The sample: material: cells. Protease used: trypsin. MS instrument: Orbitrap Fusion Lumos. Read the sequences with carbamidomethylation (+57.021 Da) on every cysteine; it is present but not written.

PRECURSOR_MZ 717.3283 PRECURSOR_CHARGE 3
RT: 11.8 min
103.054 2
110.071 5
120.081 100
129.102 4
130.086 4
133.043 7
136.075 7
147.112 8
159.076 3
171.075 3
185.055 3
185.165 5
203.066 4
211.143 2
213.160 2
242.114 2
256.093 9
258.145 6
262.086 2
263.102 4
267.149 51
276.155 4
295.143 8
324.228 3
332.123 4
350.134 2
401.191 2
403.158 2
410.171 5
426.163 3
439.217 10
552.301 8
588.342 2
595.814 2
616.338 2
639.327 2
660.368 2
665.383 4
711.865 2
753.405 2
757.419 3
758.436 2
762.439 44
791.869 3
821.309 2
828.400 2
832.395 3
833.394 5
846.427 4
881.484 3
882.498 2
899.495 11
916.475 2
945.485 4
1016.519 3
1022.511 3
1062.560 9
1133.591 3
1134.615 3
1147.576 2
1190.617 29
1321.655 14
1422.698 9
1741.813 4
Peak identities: 147.112 [y1 +K] | 276.155 [y2 +E] | 439.217 [y3 +Y] | 552.301 [y4 +L] | 665.383 [y5 +L] | 762.439 [y6 +P] | 899.495 [y7 +H] | 1062.560 [y8 +Y] | 1133.591 [y9 +A] | 1190.617 [y10 +G] | 595.814 [y10^2] | 1321.655 [y11 +M] | 1422.698 [y12 +T] | 791.869 [y13^2 +C] | 295.143 [b2 +FF] | 410.171 [b3 +D] | 129.102 [y1-18] | 130.086 [y1-17] | 258.145 [y2-18] | 881.484 [y7-18] | 267.149 [a2] | 159.076 [internal-SA] | 185.055 [internal-DS-18] | 203.066 [internal-DS] | 211.143 [internal-PL] | 262.086 [internal-CT] | 263.102 [internal-FD] | 324.228 [internal-PLL] | 332.123 [internal-FDS-18] | 350.134 [internal-FDS] | 110.071 [immonium H] | 120.081 [immonium F] | 133.043 [immonium C(cam)] | 136.075 [immonium Y]
Putative peptide: FFDSACTMGAYHPLLYEK - near certain, 99%
Modifications: only the fixed ones; Calculated mass: 2148.9649 Da; Error: -0.8 ppm; Explained intensity: 82%; Cleavages seen: 15 of 17; Observed mass: 2148.963 Da; Order taken from the database: S4-A5